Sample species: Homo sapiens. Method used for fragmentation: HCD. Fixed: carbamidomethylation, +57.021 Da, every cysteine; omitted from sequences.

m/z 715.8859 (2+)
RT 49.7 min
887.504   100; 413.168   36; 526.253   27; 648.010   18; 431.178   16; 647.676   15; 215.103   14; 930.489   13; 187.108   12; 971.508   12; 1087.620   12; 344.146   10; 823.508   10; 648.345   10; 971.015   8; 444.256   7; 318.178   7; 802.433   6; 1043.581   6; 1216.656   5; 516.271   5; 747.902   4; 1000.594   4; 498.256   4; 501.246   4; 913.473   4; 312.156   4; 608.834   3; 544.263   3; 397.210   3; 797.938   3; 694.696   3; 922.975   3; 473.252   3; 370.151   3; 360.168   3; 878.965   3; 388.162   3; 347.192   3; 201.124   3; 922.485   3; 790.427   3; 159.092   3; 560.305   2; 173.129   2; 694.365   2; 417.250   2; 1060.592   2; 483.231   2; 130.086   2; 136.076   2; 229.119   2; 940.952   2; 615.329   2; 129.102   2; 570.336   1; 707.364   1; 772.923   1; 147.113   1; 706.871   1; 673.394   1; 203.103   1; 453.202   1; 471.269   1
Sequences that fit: {"DVESIPIM(+15.99)LVGNK": "99%"}
Modified residues: oxidation on M8 | Molecular formula: C62H107N15O21S | Monoisotopic mass: 1429.7487 Da | Precursor error: +6.0 ppm | Precursor neutral mass: 1429.757 Da | Order taken from the database: D1-V2, P6-L9, G11-N12
Explained peaks: [(129.10, "y(1)-18"), (130.09, "y(1)-17"), (147.11, "y(1)"), (173.13, "SI-28 internal"), (187.11, "a(2)"), (201.12, "SI internal"), (215.10, "b(2)"), (229.12, "VE internal"), (318.18, "y(3)"), (344.15, "b(3)"), (413.17, "b(4)-18"), (417.25, "y(4)"), (431.18, "b(4)"), (444.26, "y(8)^2"), (471.27, "IPIM(+15.99) internal"), (516.27, "a(5)"), (526.25, "b(5)-18"), (544.26, "b(5)"), (570.34, "PIM(+15.99)LV internal"), (608.83, "y(11)^2"), (707.36, "parent-17^2"), (823.51, "y(8)-64"), (887.50, "y(8)"), (1000.59, "y(9)"), (1087.62, "y(10)"), (1216.66, "y(11)")]